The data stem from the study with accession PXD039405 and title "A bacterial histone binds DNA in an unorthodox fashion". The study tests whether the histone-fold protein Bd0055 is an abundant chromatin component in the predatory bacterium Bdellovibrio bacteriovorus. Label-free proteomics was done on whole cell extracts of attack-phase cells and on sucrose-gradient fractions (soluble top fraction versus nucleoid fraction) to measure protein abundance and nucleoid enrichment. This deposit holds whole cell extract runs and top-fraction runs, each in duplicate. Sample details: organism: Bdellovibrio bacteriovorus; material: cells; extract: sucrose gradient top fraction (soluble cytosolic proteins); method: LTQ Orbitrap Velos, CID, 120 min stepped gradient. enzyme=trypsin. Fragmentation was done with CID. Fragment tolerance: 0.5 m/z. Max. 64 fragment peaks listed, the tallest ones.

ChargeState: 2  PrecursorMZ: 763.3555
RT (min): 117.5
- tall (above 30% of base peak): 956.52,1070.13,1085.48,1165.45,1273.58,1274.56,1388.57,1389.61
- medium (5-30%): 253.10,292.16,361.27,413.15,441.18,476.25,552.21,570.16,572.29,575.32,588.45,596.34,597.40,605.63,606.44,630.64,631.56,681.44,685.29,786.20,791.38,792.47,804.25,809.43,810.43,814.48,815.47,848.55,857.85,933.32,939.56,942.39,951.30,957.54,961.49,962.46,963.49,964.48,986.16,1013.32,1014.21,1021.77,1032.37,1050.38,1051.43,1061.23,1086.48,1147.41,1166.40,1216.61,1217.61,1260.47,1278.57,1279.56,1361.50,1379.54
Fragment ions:
361.27	y3+ +LTK
476.25	y4+ +D
575.32	y5+ +V
809.43	y7+ +SF
956.52	y8+ +F
1085.48	y9+ +E
1216.61	y10+ +M
1273.58	y11+ +G
1388.57	y12+ +D
253.10	b2+ +HD
441.18	b4+ +GM
570.16	b5+ +E
804.25	b7+ +FS
951.30	b8+ +F
1050.38	b9+ +V
1165.45	b10+ +D
1278.57	b11+ +L
1379.54	b12+ +T
791.38	y7-H2O+
939.56	y8-NH3+
292.16	b3-H2O+
552.21	b5-H2O+
786.20	b7-H2O+
933.32	b8-H2O+
1032.37	b9-H2O+
1147.41	b10-H2O+
1260.47	b11-H2O+
1361.50	b12-H2O+
413.15	a4+
810.43	y7+ M+1
957.54	y8+ M+1
1051.43	b9+ M+1
1086.48	y9+ M+1
1166.40	b10+ M+1
1217.61	y10+ M+1
1274.56	y11+ M+1
1279.56	b11+ M+1
1389.61	y12+ M+1
Sequences that fit:
  HDGMEFSFVDLTK (99%)
Precursor error: +3.0 ppm; Explained intensity: 71%; Bonds covered: 12 of 12; Protein: Cystathionine gamma-synthase (B9G79_00685, A0A1Z3ND33); Residues: 115-127; Measured neutral mass: 1524.696 Da